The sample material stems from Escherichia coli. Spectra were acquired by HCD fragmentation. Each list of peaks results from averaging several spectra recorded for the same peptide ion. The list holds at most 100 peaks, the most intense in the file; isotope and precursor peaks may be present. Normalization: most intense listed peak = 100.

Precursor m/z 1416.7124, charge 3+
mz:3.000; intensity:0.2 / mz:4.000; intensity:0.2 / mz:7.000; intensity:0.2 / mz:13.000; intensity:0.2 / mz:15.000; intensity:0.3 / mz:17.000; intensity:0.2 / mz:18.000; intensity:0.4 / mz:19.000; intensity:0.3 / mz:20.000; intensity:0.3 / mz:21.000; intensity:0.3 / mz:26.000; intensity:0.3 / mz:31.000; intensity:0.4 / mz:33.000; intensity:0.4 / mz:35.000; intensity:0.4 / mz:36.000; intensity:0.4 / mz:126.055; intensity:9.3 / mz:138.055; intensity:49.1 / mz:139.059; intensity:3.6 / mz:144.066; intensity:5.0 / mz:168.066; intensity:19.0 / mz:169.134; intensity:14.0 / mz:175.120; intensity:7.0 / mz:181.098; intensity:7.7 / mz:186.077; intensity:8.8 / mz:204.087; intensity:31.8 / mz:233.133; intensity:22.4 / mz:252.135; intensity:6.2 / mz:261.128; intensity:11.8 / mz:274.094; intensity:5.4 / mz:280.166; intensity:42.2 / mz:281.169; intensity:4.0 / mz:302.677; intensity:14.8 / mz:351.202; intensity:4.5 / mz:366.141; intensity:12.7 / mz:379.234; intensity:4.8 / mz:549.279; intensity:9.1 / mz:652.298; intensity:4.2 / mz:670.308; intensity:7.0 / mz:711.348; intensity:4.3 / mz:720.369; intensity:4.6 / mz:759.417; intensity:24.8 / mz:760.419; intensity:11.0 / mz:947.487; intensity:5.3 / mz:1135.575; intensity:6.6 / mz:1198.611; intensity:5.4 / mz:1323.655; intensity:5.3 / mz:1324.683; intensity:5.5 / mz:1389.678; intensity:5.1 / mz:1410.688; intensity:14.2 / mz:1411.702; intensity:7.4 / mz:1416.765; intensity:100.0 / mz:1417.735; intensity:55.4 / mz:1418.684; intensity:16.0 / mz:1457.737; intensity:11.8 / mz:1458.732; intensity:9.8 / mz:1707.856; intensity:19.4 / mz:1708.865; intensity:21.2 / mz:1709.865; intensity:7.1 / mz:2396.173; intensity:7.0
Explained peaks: y1 +R at 175.120 | y4 +STW at 549.279 | y6 +PI at 759.417 | y8 +ST at 947.487 | y10 +ST at 1135.575 | y12 +ST at 1323.655 | y13 +S at 1410.688 | y16 +PTV at 1707.856 | b2 +M(ox)L at 261.128 | b14 at 1457.737 | b14-H2O 2+ at 720.369 | a2 at 233.133 | y6 iso1 at 760.419 | y13 iso1 at 1411.702 | b14 iso1 at 1458.732 | y16 iso1 at 1708.865 | y16 iso2 at 1709.865
Proposed peptide: M(ox)LPNN(deam)KPTATTVTAPVTVPTASTTEPTVSSTSTSTPISTWR
Probability: 45%
Other contenders: M(ox)LPN(deam)NKPTATTVTAPVTVPTASTTEPTVSSTSTSTPISTWR (45%)
Source protein: Murein hydrolase activator NlpD (nlpD, P0ADA3) | Location: 221-261